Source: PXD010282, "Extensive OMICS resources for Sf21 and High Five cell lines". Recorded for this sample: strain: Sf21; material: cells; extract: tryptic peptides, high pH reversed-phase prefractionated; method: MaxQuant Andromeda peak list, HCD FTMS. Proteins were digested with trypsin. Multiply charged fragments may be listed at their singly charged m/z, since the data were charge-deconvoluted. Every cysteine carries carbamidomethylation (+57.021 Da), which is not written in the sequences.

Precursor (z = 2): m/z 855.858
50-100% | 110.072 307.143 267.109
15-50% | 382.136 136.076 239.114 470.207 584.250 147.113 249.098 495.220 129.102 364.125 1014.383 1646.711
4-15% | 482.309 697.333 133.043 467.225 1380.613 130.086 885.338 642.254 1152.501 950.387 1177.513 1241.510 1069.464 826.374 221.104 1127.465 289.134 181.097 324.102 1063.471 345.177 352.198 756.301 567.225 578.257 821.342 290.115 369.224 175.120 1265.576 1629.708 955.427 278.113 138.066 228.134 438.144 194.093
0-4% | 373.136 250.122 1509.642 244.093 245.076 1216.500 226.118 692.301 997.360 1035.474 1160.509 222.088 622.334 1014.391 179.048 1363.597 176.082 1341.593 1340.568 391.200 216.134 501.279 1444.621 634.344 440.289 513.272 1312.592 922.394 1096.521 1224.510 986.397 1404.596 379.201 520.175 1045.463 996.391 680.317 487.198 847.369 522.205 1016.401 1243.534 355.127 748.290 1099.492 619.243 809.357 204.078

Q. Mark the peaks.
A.
110.072	imm H
129.102	y1-H2O
130.086	y1-NH3
133.043	imm C(cam)
136.076	imm Y
147.113	y1
228.134	LN internal
239.114	a2
244.093	NE internal
245.076	ED internal
249.098	b2-H2O
267.109	b2
278.113	NY internal
289.134	y2-H2O
290.115	y2-NH3
307.143	y2
324.102	YC internal
355.127	NEE-H2O internal
364.125	b3-H2O
373.136	NEE internal
382.136	b3
391.200	LNY internal
438.144	NYC internal
467.225	a4
470.207	y3
495.220	b4
567.225	y4-NH3
578.257	b5-CH4SO
584.250	y4
642.254	b5
692.301	b6-CH4SO
697.333	y5
756.301	b6
809.357	y6-NH3
821.342	b7-CH4SO
826.374	y6
885.338	b7
950.387	b8-CH4SO
955.427	y7
997.360	b8-NH3
1014.383	b8
1063.471	b9-CH4SO
1069.464	y8
1127.465	b9
1152.501	y9-CH4SO
1177.513	b10-CH4SO
1216.500	y9
1241.510	b10
1265.576	y10-CH4SO
1340.568	b11-CH4SO
1380.613	y11-CH4SO
1444.621	y11

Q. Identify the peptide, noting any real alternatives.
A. HEDIM[Oxidation]NEELNYCK
Reliability: almost certain, 99%

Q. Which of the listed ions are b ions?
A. b2, b3, b4, b5, b6, b7, b8, b9 and b10.

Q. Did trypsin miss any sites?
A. Missed sites: 0.